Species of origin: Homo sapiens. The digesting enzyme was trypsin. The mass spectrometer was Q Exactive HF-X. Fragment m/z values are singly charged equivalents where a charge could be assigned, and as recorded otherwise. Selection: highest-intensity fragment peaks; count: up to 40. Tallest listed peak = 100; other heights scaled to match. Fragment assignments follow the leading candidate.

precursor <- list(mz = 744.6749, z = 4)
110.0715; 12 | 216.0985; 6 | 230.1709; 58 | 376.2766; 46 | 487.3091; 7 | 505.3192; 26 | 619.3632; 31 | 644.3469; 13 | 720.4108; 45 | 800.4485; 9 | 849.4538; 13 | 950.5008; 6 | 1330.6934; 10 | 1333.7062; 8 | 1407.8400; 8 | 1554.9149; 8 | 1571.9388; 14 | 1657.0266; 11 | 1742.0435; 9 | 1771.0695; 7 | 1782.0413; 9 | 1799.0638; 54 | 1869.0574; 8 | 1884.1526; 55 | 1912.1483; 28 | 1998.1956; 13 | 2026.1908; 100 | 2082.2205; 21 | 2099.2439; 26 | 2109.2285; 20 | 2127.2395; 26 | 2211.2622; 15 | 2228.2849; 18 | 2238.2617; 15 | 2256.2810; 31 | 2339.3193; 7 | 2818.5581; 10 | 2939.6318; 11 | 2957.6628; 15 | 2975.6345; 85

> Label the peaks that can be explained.
376.2766 → y1 +K[+229.1629]
505.3192 → y2 +E
619.3632 → y3 +N
720.4108 → y4 +T
849.4538 → y5 +E
950.5008 → y6 +T
644.3469 → b4
800.4485 → b5 +R
1571.9388 → b10
1742.0435 → b12 +IG
1799.0638 → b13 +G
1912.1483 → b14 +L
2026.1908 → b15 +N
2127.2395 → b16 +T
2256.2810 → b17 +E
487.3091 → y2-H2O
1407.8400 → b9-NH3
1554.9149 → b10-NH3
1782.0413 → b13-NH3
2109.2285 → b16-H2O
2238.2617 → b17-H2O
2339.3193 → b18-H2O
1771.0695 → a13
1884.1526 → a14
1998.1956 → a15
2099.2439 → a16
2228.2849 → a17
216.0985 → NT internal
230.1709 → cleaved tag

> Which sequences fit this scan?
[+229.1629]-VEADRPGK[+229.1629]LFIGGLNTETNEK[+229.1629]
Match confidence: 0.99

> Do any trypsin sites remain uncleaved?
Missed after K8; count 1.

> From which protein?
RNA-binding motif protein, X chromosome (RBMX, P38159), residues 2 to 22; the same sequence is also encoded elsewhere (other genes: 1).

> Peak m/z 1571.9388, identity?
The ion at m/z 1571.9388 is b10, corresponding to the first 10 residues (VEADRPGKLF), charge 1+.

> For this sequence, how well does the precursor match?
Compared with the calculated m/z (744.6747), the error amounts to +0.3 ppm.